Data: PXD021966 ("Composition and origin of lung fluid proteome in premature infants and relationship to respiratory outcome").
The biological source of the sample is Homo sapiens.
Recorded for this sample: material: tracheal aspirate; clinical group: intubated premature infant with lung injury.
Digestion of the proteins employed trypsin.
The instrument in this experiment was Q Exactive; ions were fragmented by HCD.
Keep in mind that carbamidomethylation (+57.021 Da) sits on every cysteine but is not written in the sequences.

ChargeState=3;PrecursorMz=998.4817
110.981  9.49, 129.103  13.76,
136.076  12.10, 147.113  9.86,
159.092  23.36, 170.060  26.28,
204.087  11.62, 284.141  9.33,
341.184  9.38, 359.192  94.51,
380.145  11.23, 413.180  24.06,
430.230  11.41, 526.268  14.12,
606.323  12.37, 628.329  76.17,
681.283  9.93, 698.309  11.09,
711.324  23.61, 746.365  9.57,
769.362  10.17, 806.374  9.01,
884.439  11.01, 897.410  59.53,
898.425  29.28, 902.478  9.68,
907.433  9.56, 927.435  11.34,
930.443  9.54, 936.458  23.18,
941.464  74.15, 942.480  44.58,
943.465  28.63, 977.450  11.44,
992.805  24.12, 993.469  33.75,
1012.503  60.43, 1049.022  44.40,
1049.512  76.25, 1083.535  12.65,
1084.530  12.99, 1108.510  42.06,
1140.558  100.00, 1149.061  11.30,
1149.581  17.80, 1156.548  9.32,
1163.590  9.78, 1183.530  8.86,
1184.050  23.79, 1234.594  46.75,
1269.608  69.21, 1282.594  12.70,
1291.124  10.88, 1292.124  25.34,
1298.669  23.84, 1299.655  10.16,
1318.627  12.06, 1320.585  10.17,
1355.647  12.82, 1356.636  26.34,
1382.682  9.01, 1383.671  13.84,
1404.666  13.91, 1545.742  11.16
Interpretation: WPELGDAQPNPDKYLEGAAGQQPTAPDK (prob. 0.99)
Modifications: none; Bond coverage: 21 of 27; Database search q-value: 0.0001; Protein: Sodium-dependent phosphate transport protein 2B (SLC34A2, O95436); Protein positions: 4-31; Taxon: Homo sapiens; Termini: one end was not made by the enzyme; Residues the ladder does not order: G5-D6, P9-N10, P11-D12, P23-T24, P26-D27
Peaks accounted for: y_1-H2O 129.103, imm. Y 136.076, y_1 147.113, imm. W 159.092, b_2 284.141, y_3-H2O 341.184, y_3 359.192, b_3 413.180, y_4 430.230, b_4 526.268, y_6 628.329, b_6 698.309, int PDKYLE 746.365, b_7 769.362, b_14++ 806.374, y_8 884.439, b_8 897.410, b_16++ 927.435, y_27+++ 936.458, y_9 941.464, y_18++ 943.465, b_9-NH3 977.450, prec-NH3+++ 992.805, y_10 1012.503, y_20++ 1049.022, y_11 1083.535, y_11 isotope 1084.530, b_10 1108.510, y_12 1140.558, y_24++ 1234.594, y_13 1269.608, b_24++ 1282.594, y_25++ 1291.124, b_12 1320.585, y_26++ 1355.647, y_14 1382.682, y_15 1545.742